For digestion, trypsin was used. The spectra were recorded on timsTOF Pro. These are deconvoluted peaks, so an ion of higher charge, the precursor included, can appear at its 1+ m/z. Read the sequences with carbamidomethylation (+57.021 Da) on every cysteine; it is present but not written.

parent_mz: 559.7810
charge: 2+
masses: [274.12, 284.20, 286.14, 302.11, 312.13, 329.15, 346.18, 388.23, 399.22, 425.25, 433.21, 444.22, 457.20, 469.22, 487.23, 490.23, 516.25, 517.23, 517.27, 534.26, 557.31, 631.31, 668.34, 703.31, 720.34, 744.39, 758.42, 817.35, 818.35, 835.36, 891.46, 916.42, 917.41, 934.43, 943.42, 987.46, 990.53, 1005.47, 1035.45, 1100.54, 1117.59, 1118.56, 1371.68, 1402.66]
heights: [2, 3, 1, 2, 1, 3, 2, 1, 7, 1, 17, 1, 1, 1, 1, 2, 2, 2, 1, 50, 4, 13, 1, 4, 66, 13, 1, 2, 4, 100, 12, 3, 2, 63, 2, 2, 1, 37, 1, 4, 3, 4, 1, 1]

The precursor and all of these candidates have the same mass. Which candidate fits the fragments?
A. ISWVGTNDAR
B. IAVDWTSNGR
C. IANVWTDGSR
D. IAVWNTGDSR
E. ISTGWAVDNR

Answer: B, IAVDWTSNGR.

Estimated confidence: very strong, 99%
What each peak is:
274.12 DW-CO internal
284.20 b3+
286.14 AVD internal
302.11 DW internal
329.15 y3-NH3+
346.18 y3+
399.22 b4+
433.21 y4+
516.25 y5-H2O+
517.23 y5-NH3+
534.26 y5+
668.34 b6-H2O+
703.31 y6-NH3+
720.34 y6+
817.35 y7-H2O+
818.35 y7-NH3+
835.36 y7+
916.42 y8-H2O+
917.41 y8-NH3+
934.43 y8+
987.46 y9-H2O+
1005.47 y9+
1118.56 prec+